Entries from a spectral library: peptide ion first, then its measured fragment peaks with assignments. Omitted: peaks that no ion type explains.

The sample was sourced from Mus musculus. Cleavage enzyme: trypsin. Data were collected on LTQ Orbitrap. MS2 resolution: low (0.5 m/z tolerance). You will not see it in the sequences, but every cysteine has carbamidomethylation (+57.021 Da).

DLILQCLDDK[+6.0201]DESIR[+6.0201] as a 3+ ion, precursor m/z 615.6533
201.13  71 a2
229.18  72 b2
342.42  40 b3
381.37  23 y3
437.84  24 y7^2
495.40  82 y8^2
510.53  25 y4
539.65  110 y13^3
632.01  124 y10^2
696.12  265 y11^2
752.52  999 y12^2
809.08  712 y13^2
P(correct): 99%

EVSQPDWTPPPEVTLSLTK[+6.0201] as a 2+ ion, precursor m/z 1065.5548
668.43  23 y6
824.42  67 b7-18
842.40  33 b7
844.28  222 y15^2
925.46  207 b8-18
943.41  244 b8
944.42  81 b8 iso1
951.73  32 y17^2
1022.51  44 b9-18
1040.52  10 b9
1090.65  47 y10
1187.75  999 y11
1188.77  383 y11 iso1
1288.82  224 y12
1289.84  74 y12 iso1
1474.99  36 y13
1475.89  21 y13 iso1
1687.00  150 y15
1688.05  95 y15 iso1
P(correct): 99%

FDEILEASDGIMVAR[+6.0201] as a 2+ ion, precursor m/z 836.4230
351.33  185 y3
482.33  518 y4
483.26  108 y4 iso1
505.28  183 b4
618.09  125 b5
652.23  367 y6
719.27  306 a6
729.14  337 b6-18
730.25  110 b6-18 iso1
747.35  165 b6
767.29  378 y7
818.38  999 b7
827.63  427 precursor-18^2
854.33  402 y8
925.28  410 y9
1020.22  191 b9
1054.43  847 y10
1077.24  303 b10
1167.41  310 y11
1168.57  153 y11 iso1
1420.35  341 b13
1421.41  147 b13 iso1
1491.58  277 b14
P(correct): 99%

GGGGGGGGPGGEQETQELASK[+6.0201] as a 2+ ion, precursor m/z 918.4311
311.33  229 y3
382.20  316 b7-18
424.27  111 y4
457.10  35 b8
553.18  288 y5
650.18  96 b11-18
663.12  43 y6-18
664.36  53 y6-17
690.38  267 y13^2
718.79  198 y14^2
779.18  490 b12-18
782.45  439 y7
832.69  282 y18^2
852.48  136 y19-18^2
861.23  320 y19^2
907.15  153 b13-18
909.34  233 precursor-18^2
1021.36  101 y9-18
1022.49  150 y9-17
1039.47  441 y9
1054.27  141 b14
1137.30  183 b15-18
1150.58  38 y10-18
1155.17  96 b15
1168.51  238 y10
1169.44  47 y10 iso1
1225.50  405 y11
1226.42  76 y11 iso1
1265.43  124 b16-18 or y12-17
1282.49  151 y12
1283.39  151 b16
1379.50  999 y13
1380.51  151 y13 iso1
1394.39  136 b17-18
1412.35  169 b17
1436.46  501 y14
1437.52  48 y14 iso1
1493.44  146 y15
1507.44  262 b18-18
1525.29  264 b18
1526.09  63 b18 iso1
1578.42  284 b19-18
1596.45  255 b19
1597.42  86 b19 iso1
1665.60  105 b20-18
P(correct): 99%